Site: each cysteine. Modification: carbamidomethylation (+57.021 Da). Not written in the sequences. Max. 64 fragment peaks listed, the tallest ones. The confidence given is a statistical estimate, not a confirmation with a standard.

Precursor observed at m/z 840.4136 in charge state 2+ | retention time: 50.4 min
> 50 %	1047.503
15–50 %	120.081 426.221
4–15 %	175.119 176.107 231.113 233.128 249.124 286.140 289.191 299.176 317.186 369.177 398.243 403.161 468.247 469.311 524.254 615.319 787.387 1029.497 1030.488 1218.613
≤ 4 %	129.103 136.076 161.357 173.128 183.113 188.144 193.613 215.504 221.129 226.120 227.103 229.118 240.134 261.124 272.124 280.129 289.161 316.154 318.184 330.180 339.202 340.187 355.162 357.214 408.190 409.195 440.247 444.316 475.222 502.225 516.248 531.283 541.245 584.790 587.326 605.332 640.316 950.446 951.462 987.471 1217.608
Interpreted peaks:
y1+ +R: 175.119
y2+ +N: 289.161
y3+ +H: 426.221
y4+ +D: 541.245
y5+ +V: 640.316
y6+ +F: 787.387
y7+ +Y: 950.446
y8+ +P: 1047.503
y8++: 524.254
y10+ +GI: 1217.608
b2+ +FT: 249.124
y3-NH3+: 409.195
y8-H2O+: 1029.497
b2-H2O+: 231.113
b3-H2O+: 330.180
b5-H2O+: 502.225
b6-H2O+: 615.319
a2+: 221.129
internal PY-CO: 233.128
internal PY: 261.124
internal VDG: 272.124
internal DGI: 286.140
internal PYF: 408.190
imm. F: 120.081
imm. Y: 136.076
Call: FTVDGIPYFVDHNR - high
Molecular formula: C78H110N20O22
Cleavages seen: 10 of 13
Protein: E3 ubiquitin-protein ligase Itchy homolog (ITCH, Q96J02)
Residues the ladder does not order: F1-T2, V3-D4, G5-I6

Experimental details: Sample origin: Homo sapiens. Enzyme used for proteolysis: trypsin. For these spectra the fragmentation method was HCD.